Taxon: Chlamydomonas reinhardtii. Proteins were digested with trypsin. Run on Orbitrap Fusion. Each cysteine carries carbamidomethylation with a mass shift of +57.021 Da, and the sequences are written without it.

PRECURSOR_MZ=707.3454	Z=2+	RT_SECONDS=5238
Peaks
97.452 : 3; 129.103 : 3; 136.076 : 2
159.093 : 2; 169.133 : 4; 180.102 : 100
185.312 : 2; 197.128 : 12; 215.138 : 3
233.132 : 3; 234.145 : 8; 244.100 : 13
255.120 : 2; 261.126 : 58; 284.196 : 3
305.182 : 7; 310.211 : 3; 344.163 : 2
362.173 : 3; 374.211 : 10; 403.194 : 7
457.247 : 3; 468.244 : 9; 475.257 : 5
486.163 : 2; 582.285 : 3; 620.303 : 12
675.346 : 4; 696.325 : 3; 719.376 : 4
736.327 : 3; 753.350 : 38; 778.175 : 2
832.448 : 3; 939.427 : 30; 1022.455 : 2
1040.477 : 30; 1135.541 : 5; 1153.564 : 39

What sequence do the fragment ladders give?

The neutral mass calculated from the precursor m/z 707.3454 and charge 2+ is 1412.676 Da.

y series, C-terminal residue first, counted from water plus a proton (19.018):
y2 234.145: +215.127 = perhaps K + S (order unknown)
y3 305.182: +71.037 = A
y4 468.244: +163.062 = Y
y5 582.285: +114.041 = N
y6 696.325: +114.040 = N
y7 753.350: +57.025 = G
y8 939.427: +186.077 = W
y9 1040.477: +101.050 = T
y10 1153.564: +113.087 = L/I
Remaining mass between the last y ion and MH+: 260.12 = perhaps L/I + M(+15.99), or P + Y (order unknown)

b ions read from the N-terminal end; the starting point is a proton (1.007):
b2 261.126: +260.119 = perhaps L/I + M(+15.99), or P + Y (order unknown)
b3 374.211: +113.085 = L/I
b4 475.257: +101.046 = T

That gives (260.119 Da)LTWGNNYA(215.127 Da); these steps do not settle the rest. Each L may be isoleucine.

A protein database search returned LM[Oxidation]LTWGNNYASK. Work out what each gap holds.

Gap 260.119 -> LM[Oxidation] (260.119)
Gap 215.127 -> SK (215.127)
Calculated mass 1412.676 Da; observed 1412.676 Da.

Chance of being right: 0.99
Fragment ions:
m/z 129.103: y1-18
m/z 136.076: imm(Y)
m/z 159.093: imm(W)
m/z 197.128: b2-64
m/z 215.138: int(LT)
m/z 233.132: a2
m/z 234.145: y2
m/z 261.126: b2
m/z 305.182: y3
m/z 310.211: b3-64
m/z 344.163: int(M[Oxidation]LT-18)
m/z 362.173: int(M[Oxidation]LT)
m/z 374.211: b3
m/z 457.247: b4-18
m/z 468.244: y4
m/z 475.257: b4
m/z 582.285: y5
m/z 675.346: precursor-64^2
m/z 696.325: y6
m/z 736.327: y7-17
m/z 753.350: y7
m/z 939.427: y8
m/z 1022.455: y9-18
m/z 1040.477: y9
m/z 1135.541: y10-18
m/z 1153.564: y10